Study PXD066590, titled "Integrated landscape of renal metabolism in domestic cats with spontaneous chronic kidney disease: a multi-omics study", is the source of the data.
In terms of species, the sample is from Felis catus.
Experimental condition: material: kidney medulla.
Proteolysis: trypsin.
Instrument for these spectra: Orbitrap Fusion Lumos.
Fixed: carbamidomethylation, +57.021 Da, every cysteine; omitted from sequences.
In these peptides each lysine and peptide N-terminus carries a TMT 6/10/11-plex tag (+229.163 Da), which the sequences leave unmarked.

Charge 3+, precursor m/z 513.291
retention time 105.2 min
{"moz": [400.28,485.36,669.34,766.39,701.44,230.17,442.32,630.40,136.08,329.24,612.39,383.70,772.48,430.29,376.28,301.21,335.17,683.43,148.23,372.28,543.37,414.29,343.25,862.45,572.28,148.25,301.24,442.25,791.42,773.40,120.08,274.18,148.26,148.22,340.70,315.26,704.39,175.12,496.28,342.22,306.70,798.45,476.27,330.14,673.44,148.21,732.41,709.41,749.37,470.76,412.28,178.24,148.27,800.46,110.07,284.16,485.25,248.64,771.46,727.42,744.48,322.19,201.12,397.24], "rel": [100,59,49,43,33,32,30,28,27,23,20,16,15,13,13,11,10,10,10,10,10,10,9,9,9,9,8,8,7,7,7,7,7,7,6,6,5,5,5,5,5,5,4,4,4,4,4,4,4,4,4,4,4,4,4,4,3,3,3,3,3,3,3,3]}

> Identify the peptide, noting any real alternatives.
VTLSAAPPSYFR, 0.99

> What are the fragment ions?
y1 175.12, y2 322.19, y3 485.25, y4 572.28, y5 669.34, y5(2+) 335.17, y6 766.39, y6(2+) 383.70, b1 329.24, b2 430.29, b3 543.37, b4 630.40, b5 701.44, b6 772.48, y6-NH3 749.37, b2-H2O 412.28, b4-H2O 612.39, b5-H2O 683.43, a1 301.24, a5 673.44, a6 744.48, internal LS 201.12, immonium F 120.08, immonium Y 136.08, intact tag 230.17

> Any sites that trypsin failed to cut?
None present.

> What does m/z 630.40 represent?
The ion observed at m/z 630.40 is b4. It represents the first 4 residues (VTLS), charge 1+.

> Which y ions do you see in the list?
y1, y2, y3, y4, y5 and y6.